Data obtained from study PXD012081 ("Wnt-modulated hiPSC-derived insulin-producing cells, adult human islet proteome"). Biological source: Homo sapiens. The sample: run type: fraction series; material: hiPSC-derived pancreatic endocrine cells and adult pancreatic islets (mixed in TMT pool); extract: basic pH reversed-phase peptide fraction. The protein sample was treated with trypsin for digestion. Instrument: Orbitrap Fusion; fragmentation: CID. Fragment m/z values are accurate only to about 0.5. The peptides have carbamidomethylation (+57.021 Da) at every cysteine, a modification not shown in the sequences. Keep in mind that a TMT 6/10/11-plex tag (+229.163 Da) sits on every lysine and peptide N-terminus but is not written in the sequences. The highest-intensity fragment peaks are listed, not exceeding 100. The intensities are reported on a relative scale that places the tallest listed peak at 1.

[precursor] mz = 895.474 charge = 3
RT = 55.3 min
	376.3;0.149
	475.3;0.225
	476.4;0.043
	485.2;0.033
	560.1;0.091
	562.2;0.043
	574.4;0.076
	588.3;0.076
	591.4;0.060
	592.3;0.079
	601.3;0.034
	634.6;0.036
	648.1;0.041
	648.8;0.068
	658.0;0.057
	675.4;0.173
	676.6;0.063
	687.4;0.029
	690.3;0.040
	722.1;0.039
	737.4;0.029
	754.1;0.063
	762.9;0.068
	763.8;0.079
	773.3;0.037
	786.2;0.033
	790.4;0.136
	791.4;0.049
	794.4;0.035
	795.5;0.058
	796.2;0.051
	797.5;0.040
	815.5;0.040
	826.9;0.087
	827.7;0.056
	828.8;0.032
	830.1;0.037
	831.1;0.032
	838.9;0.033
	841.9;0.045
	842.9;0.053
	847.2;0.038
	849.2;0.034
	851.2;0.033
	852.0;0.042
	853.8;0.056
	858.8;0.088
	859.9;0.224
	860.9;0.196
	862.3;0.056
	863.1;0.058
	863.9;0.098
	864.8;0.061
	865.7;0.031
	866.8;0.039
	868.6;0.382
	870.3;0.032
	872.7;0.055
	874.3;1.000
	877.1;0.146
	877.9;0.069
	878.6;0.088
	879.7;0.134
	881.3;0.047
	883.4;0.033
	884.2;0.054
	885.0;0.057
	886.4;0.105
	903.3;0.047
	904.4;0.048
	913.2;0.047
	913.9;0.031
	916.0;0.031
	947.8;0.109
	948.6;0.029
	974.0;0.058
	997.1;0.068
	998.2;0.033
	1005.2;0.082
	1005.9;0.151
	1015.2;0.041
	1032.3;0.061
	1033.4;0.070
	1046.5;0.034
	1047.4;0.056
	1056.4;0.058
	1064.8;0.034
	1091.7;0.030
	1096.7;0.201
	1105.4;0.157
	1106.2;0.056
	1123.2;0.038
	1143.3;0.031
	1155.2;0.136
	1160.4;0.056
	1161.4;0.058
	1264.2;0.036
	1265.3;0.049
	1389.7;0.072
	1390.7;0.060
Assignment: GAGM(ox)P(ox)GQHGQITQQELDTVVK
Certainty: highly likely
Modified residues: oxidation on M4 and oxidation on P5
Theoretical neutral mass: 2683.4005 Da
Bonds covered: 9 of 20
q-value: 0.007
Source protein: Protein ERGIC-53 (LMAN1, P49257)
Protein positions: 374-394
Protein's organism: Homo sapiens
Observed mass: 2683.400 Da
Order not shown by the fragments: G1-M4, P5-I11, T12-Q13, E15-L16
Assigned peaks: 376.3 -> y1, 475.3 -> y2, 476.4 -> y2 13C, 562.2 -> b4, 574.4 -> y3, 675.4 -> y4, 676.6 -> y4 13C, 762.9 -> b13++, 790.4 -> y5, 791.4 -> y5 13C, 826.9 -> b14++, 886.4 -> y6-NH3, 947.8 -> b16++, 1005.9 -> y16++ or b17++, 1096.7 -> b19-H2O++, 1105.4 -> b19++, 1155.2 -> b20++ or y19-H2O++, 1389.7 -> y10, 1390.7 -> y10 13C